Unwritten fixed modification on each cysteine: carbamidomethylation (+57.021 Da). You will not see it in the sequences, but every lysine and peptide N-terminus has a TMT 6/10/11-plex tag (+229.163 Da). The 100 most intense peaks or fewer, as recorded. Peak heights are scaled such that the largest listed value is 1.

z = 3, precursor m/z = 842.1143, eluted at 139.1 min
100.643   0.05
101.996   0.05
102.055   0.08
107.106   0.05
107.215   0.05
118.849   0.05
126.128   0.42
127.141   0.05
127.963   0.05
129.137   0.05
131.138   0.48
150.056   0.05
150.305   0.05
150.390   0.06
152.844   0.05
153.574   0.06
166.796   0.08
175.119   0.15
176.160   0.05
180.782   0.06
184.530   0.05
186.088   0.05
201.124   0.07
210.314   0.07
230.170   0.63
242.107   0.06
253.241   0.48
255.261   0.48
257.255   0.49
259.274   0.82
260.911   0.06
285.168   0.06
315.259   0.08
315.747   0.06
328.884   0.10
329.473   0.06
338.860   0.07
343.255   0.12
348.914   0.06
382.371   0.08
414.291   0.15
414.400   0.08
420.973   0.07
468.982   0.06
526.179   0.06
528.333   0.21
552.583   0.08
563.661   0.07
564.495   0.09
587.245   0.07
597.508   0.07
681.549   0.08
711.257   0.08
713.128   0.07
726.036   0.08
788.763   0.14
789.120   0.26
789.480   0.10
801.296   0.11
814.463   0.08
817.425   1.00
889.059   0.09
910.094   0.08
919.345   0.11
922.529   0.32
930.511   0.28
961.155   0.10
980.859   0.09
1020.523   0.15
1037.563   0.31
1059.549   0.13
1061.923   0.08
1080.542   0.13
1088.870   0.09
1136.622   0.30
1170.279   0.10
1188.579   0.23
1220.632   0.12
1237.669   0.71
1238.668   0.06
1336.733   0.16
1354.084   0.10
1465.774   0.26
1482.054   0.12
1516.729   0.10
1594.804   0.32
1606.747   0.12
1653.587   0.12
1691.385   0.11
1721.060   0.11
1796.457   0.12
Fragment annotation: 817.425 [b6]; 1237.669 [y8]; 230.170 [tag ion]; 131.138 [tag reporter]; 126.128 [tag reporter]; 1594.804 [y11]; 922.529 [y5]; 1037.563 [y6]; 1136.622 [y7]; 930.511 [b7]; 1465.774 [y10]; 1188.579 [b9]; 528.333 [b3]; 1336.733 [y9]; 1020.523 [y6-NH3]; 175.119 [y1]; 414.291 [b2]; 1059.549 [b8]; 1220.632 [y8-NH3]; 343.255 [b1]; 315.259 [a1]; 102.055 [immonium E]; 1238.668 [y8 isotope]; 129.137 [tag reporter]
Peptide: LANSSDLEEVTVDENKFR
Match confidence: 0.99
Cleavages seen: 12 of 17
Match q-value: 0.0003
Protein match: Transaldolase (MGAL_10B014335, A0A8B6FQW6)
Position in protein: 277-294
Species: Mytilus galloprovincialis
Neutral mass: 2523.321 Da
Residues the ladder does not order: S4-D6, E14-F17

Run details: The sample is from Mytilus galloprovincialis. Sample details: run type: fraction series; material: gills; mixed conditions: control, solvent control (acetone) and TDCPP 10 µg/L at 7 and 28 days; extract: high pH reversed-phase peptide fraction; fraction: fraction 4. Protease used: trypsin. The instrument in this experiment was LTQ Orbitrap Elite.